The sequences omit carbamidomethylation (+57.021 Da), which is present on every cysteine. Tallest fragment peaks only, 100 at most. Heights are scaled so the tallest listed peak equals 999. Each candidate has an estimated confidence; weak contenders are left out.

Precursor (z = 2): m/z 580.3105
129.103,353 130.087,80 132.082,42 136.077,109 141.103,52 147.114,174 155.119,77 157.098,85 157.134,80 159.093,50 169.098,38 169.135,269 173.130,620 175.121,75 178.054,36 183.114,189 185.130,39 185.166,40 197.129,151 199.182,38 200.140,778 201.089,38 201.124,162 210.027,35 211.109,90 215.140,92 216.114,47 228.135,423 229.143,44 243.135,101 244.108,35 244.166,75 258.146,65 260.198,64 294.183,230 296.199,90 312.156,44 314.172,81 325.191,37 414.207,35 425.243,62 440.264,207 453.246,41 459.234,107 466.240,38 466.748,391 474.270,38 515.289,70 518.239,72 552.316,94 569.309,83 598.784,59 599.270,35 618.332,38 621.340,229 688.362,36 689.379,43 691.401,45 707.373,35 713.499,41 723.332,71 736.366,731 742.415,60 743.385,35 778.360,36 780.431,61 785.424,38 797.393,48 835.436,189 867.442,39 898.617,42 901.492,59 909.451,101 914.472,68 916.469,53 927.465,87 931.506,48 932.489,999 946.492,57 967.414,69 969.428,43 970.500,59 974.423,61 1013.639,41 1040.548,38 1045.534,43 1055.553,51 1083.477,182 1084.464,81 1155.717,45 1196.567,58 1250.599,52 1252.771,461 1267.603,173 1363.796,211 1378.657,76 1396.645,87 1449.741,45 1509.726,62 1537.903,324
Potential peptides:
1. NLPVN[Deamidated]FEVAR (0.99)
Calculated mass: 1158.6033 Da; Intensity explained: 35%; Bond coverage: 7 of 9; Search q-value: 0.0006; Species: Homo sapiens; Measured neutral mass: 1158.606 Da
Marked peaks: 175.121 y1, 474.270 y4, 621.340 y5, 736.366 y6, 835.436 y7, 932.489 y8, 466.748 y8^2, 228.135 b2, 325.191 b3, 914.472 b8, 211.109 b2-17, 797.393 b7-18, 200.140 a2, 312.156 int(PVN[Deamidated]), 425.243 int(LPVN[Deamidated])

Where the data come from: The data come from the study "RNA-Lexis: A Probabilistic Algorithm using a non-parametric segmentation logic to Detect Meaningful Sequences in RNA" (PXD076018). The analysed material came from Homo sapiens. The protein sample was treated with trypsin for digestion. Source instrument: Orbitrap Exploris 480. Processing: isotope clusters collapsed and converted to charge 1; other peaks left as measured.